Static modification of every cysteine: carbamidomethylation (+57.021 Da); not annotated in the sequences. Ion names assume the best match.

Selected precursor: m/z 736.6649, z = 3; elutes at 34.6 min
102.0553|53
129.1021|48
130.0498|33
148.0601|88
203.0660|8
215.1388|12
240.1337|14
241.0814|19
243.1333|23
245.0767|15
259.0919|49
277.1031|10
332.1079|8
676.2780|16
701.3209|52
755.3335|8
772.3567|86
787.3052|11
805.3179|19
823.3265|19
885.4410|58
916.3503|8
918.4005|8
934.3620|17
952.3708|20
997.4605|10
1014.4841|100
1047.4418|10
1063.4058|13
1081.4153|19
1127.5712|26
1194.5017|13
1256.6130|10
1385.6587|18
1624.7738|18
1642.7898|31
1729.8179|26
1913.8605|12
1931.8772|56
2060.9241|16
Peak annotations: 148.0601 is y1 +E, 277.1031 is y2 +E, 823.3265 is y7, 952.3708 is y8 +E, 1081.4153 is y9 +E, 1194.5017 is y10 +L, 701.3209 is b7, 772.3567 is b8 +A, 885.4410 is b9 +L, 1014.4841 is b10 +E, 1127.5712 is b11 +L, 1256.6130 is b12 +E, 1385.6587 is b13 +E, 1642.7898 is b15 +KE, 1729.8179 is b16 +S, 1931.8772 is b18 +SD, 2060.9241 is b19 +E, 130.0498 is y1-H2O, 259.0919 is y2-H2O, 805.3179 is y7-H2O, 934.3620 is y8-H2O, 1063.4058 is y9-H2O, 755.3335 is b8-NH3, 997.4605 is b10-NH3, 1624.7738 is b15-H2O, 1913.8605 is b18-H2O, 203.0660 is int(SD), 215.1388 is int(LE-CO), 243.1333 is int(LE), 245.0767 is int(DE), 332.1079 is int(SDE), 102.0553 is imm. E
Leading candidate: KGGQSNEALELEEKESSDEE - 99%
PTMs: none | Monoisotopic mass: 2206.9713 Da | Taxon: Mus musculus | Neutral mass: 2206.973 Da | Order not fixed by the main ion series: K1-E7, K14-E15, S17-D18

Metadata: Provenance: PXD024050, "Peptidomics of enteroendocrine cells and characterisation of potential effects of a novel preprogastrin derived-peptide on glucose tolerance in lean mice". Species of origin: Mus musculus. Digestion protocol: none (no protease). Tandem mass spectra were obtained on Q Exactive.